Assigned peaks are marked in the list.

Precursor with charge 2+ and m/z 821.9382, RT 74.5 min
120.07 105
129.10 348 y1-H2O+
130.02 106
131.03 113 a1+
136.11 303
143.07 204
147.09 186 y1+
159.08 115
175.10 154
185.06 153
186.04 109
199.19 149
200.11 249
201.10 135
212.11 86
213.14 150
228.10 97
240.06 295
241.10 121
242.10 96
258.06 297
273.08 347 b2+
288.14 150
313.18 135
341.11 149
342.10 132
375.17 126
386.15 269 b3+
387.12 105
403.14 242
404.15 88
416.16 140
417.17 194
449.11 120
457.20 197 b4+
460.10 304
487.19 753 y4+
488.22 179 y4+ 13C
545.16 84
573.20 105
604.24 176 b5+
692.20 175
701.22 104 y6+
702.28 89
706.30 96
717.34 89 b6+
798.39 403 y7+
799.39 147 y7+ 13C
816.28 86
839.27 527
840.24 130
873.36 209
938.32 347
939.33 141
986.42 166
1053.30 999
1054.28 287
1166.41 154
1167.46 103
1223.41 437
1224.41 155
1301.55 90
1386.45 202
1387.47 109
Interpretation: (cam)-TNLAM(ox)LQPTIPGWK (prob. 75%) or anything else (prob. 25%)
Neutral mass: 1641.862 Da

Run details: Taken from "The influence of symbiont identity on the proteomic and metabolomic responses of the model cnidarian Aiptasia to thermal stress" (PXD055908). Material from Exaiptasia diaphana was analysed. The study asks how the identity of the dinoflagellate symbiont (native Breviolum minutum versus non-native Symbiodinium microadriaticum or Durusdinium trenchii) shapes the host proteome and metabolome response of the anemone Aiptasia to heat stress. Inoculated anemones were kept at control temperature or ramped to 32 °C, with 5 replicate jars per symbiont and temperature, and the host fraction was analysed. Conditions of this sample: material: host tissue fraction (symbionts removed). The digesting enzyme was trypsin. Acquired on Orbitrap Fusion Lumos with HCD. Fragment m/z values are accurate only to about 0.5.